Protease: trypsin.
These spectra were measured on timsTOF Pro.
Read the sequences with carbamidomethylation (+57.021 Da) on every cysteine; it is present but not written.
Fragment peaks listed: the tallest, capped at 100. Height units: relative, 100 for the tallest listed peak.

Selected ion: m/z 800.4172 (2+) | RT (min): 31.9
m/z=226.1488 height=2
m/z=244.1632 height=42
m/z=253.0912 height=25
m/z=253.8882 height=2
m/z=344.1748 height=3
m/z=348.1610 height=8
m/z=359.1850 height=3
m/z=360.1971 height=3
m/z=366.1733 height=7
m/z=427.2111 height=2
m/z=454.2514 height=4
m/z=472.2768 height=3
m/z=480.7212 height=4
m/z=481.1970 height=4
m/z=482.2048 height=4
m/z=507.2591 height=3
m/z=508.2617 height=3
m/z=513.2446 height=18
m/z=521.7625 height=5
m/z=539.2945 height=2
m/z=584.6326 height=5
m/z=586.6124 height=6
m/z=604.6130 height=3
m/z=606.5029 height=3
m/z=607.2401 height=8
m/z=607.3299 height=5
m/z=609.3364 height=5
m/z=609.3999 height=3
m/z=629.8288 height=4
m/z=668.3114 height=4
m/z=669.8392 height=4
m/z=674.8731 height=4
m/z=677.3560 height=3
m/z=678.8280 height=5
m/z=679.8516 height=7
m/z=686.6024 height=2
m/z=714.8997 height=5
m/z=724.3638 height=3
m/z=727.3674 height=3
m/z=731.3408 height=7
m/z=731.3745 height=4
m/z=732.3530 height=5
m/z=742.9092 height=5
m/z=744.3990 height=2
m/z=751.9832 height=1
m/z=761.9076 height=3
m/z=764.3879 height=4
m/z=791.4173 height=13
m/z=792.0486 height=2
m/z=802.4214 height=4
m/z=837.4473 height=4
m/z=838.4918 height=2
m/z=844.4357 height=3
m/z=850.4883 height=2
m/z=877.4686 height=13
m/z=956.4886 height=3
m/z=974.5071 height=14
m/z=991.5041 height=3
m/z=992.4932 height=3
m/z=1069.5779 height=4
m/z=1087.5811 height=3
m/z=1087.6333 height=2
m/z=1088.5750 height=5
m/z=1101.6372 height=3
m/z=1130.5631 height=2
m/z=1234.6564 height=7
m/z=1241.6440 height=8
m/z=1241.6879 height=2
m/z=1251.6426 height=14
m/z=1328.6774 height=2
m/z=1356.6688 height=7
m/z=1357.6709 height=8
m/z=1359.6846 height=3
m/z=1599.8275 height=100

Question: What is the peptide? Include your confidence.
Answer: DHIFLHLDHLDPK [0.99]

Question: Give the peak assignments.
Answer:
| m/z | ion |
|---|---|
| 1599.83 | precursor |
| 244.16 | y2 |
| 253.09 | b2 |
| 513.24 | b4 |
| 974.51 | y8 |
| 791.42 | precursor-H2O 2+ |
| 1241.64 | b10 |
| 1357.67 | b11 iso1 |
| 348.16 | b3-H2O |
| 366.17 | b3 |
| 1234.66 | y10 |
| 1356.67 | b11 |
| 678.83 | b11 2+ |
| 609.34 | y5 |
| 742.91 | y12 2+ |
| 669.84 | b11-H2O 2+ |
| 837.45 | y7 |
| 1069.58 | y9-H2O |
| 724.36 | y6 |
| 956.49 | y8-H2O |
| 727.37 | b12 2+ |
| 472.28 | y4 |
| 1087.58 | y9 |
| 991.50 | b8 |
| 1328.68 | a11 |

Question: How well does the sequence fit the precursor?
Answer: The mass error is -0.4 ppm, as the calculated m/z is 800.4175.